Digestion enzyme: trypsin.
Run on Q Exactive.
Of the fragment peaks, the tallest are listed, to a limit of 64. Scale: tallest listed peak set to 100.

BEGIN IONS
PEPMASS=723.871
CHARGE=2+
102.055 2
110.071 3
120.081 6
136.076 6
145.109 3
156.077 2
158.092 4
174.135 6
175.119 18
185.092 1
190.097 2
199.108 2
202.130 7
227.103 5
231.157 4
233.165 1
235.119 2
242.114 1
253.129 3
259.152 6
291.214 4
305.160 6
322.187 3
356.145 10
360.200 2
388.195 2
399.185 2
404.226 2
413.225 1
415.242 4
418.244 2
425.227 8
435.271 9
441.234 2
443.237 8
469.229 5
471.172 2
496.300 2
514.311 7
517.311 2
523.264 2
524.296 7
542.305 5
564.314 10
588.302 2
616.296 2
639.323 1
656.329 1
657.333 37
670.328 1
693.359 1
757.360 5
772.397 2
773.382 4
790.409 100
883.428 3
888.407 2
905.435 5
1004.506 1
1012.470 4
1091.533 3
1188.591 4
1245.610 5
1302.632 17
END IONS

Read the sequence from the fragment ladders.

From precursor m/z 723.871 and charge 2+, the neutral mass comes to 1445.727 Da.

y ladder as read from the C-terminus, with water plus a proton (19.018) as the base:
y1 175.119: +156.101 = R
y2 322.187: +147.068 = F
y3 435.271: +113.084 = L/I
y4 564.314: +129.043 = E
y5 693.359: +129.045 = E
y6 790.409: +97.050 = P
y7 905.435: +115.026 = D
y8 1004.506: +99.071 = V
y9 1091.533: +87.027 = S
y10 1188.591: +97.058 = P
y11 1245.610: +57.019 = G
Difference between MH+ and the last y ion: 201.12 = G with the terminal +144.10

Take a proton (1.007) as the start and read the b series from the N-terminus:
b1 202.130: +201.123 = G with the terminal +144.10
b2 259.152: +57.022 = G
b4 443.237: +184.085 = a gap (could be P + S, in either order)
b5 542.305: +99.068 = V
b6 657.333: +115.028 = D
b8 883.428: +226.095 = a gap (could be E + P, in either order)
b9 1012.470: +129.042 = E
(MH+ - H2O) less the final b ion: 416.25 = residues not identified by this step

For the matched peptide, (+144.10)-GGPSVDPEELFR, the calculated mass is 1445.727 Da. Caveat: nothing in these steps tells L from I.

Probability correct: 0.99
Peak labels:
ion	m/z
y(1)+	175.119
y(2)+	322.187
y(3)+	435.271
y(4)+	564.314
y(5)+	693.359
y(6)+	790.409
y(7)+	905.435
y(8)+	1004.506
y(9)+	1091.533
y(10)+	1188.591
y(11)+	1245.610
b(1)+	202.130
b(2)+	259.152
b(4)+	443.237
b(5)+	542.305
b(6)+	657.333
b(8)+	883.428
b(9)+	1012.470
y(1)-NH3+	158.092
y(2)-NH3+	305.160
y(3)-NH3+	418.244
y(6)-H2O+	772.397
y(6)-NH3+	773.382
y(7)-NH3+	888.407
b(4)-H2O+	425.227
b(5)-H2O+	524.296
b(6)-H2O+	639.323
a(1)+	174.135
a(2)+	231.157
a(4)+	415.242
a(5)+	514.311
PS internal	185.092
PE-CO internal	199.108
PE internal	227.103
GPS internal	242.114
PEE internal	356.145
PSVD internal	399.185
PEEL internal	469.229
DPEE internal	471.172
PEELF internal	616.296
imm(E)	102.055
imm(F)	120.081
tag ion	145.109